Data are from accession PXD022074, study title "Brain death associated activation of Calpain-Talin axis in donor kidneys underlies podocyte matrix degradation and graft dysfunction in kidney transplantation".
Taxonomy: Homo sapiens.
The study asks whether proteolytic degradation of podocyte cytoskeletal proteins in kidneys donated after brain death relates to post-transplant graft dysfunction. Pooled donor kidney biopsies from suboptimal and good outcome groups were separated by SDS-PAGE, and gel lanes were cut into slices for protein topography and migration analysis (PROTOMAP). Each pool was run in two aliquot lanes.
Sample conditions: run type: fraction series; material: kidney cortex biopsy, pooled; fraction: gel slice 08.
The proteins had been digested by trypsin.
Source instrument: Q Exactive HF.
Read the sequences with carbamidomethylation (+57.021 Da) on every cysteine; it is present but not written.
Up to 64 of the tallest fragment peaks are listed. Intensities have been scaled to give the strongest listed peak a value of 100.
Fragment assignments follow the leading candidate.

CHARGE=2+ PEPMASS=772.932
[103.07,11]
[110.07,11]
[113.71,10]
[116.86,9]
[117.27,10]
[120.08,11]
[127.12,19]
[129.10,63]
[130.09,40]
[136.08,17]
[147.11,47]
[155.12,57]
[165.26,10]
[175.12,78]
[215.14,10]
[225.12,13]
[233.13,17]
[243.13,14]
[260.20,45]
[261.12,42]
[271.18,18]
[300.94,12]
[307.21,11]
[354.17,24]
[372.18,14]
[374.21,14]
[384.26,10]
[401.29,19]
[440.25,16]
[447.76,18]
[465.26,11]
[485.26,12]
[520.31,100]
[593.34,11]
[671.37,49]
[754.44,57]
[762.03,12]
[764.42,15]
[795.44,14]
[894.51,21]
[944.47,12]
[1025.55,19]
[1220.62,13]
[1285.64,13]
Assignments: a1 127.12 | y1-H2O 129.10 | y1-NH3 130.09 | Imm-Y 136.08 | y1 147.11 | b1 155.12 | int. PY-CO 233.13 | y2 260.20 | int. PY 261.12 | b3-H2O 307.21 | int. PYI 374.21 | b4 440.25 | b9^2 447.76 | y4 520.31 | prec-NH3^2 764.42 | b8 795.44 | b9 894.51 | b10 1025.55 | y11 1220.62
ID: [+26.0157]-KAVDAGLNVMPYIK
Posterior probability: 45%
Observed mass: 1543.849 Da